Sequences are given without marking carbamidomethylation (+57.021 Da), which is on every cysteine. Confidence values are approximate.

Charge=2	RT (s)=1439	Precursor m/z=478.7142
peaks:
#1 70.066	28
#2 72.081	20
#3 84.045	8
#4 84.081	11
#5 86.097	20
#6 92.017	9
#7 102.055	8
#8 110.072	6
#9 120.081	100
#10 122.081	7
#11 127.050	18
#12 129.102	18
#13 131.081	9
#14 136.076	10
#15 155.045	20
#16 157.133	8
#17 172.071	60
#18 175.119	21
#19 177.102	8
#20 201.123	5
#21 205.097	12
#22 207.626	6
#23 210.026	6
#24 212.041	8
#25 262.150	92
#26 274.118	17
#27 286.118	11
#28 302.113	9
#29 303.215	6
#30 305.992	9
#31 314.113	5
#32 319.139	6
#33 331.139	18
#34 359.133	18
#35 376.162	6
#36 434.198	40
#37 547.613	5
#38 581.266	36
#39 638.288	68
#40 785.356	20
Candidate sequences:
#1 GNFGFGDSR: 99%
Mods: none; Theoretical neutral mass: 955.4148 Da; Error: -1.0 ppm; Backbone bonds with an ion: 6 of 8; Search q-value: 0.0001; Neutral mass: 955.414 Da; Termini: one end was not made by the enzyme; Stretches of unproven order: G1-N2, G6-D7
Fragment matches: 120.081 is imm. F; 262.150 is y_2; 638.288 is y_6; 172.071 is b_2; 434.198 is y_4; 581.266 is y_5; 175.119 is y_1; 155.045 is b_2-NH3; 785.356 is y_7; 359.133 is b_4-NH3; 205.097 is int(FG); 302.113 is b_3-NH3; 177.102 is int(FG-CO); 319.139 is b_3; 376.162 is b_4

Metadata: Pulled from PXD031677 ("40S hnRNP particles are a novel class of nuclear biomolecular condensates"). The sample was taken from Homo sapiens. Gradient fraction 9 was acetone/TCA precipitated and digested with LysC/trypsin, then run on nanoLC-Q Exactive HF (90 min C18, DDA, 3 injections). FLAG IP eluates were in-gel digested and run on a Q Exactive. Digested with trypsin.